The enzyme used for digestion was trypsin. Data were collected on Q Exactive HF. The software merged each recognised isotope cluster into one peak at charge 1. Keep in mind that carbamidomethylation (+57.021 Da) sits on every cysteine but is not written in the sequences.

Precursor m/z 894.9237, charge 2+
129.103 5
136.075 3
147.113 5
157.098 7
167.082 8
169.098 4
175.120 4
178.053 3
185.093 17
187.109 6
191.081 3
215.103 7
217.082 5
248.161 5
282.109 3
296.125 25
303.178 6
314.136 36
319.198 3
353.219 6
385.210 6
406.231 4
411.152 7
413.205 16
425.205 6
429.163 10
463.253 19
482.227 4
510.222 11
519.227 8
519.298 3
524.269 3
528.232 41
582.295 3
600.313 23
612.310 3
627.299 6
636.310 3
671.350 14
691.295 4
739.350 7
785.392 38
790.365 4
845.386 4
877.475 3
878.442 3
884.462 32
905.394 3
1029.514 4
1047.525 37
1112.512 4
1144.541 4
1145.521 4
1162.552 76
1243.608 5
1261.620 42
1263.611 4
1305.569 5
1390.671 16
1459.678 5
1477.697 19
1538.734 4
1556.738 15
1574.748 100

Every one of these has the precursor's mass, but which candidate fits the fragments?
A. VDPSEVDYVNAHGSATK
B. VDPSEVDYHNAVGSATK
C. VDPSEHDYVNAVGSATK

Candidate A.

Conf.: almost certain, 99%
Fragment matches: 1574.748 -> y15 | 1162.552 -> y11 | 1261.620 -> y12 | 528.232 -> b5 | 785.392 -> y8 | 1047.525 -> y10 | 314.136 -> internal PSE | 884.462 -> y9 | 296.125 -> internal PSE-H2O | 600.313 -> y6 | 463.253 -> y5 | 1477.697 -> y14 | 185.093 -> internal PS | 413.205 -> internal PSEV | 1390.671 -> y13 | 1556.738 -> y15-H2O | 671.350 -> y7 | 510.222 -> b5-H2O | 429.163 -> internal DPSE | 167.082 -> internal PS-H2O | 215.103 -> b2 | 157.098 -> internal PS-CO | 739.350 -> y14++ | 627.299 -> b6 | 187.109 -> a2 | 248.161 -> y2 | 129.103 -> y1-H2O | 1243.608 -> y12-H2O | 217.082 -> internal SE | 147.113 -> y1 | 1459.678 -> y14-H2O | 1144.541 -> y11-H2O | 845.386 -> y16++ | 691.295 -> internal PSEVDY | 1029.514 -> y10-H2O | 1145.521 -> y11-NH3 | 406.231 -> y4 | 319.198 -> y3 | 524.269 -> y10++ | 136.075 -> imm(Y) | 905.394 -> b8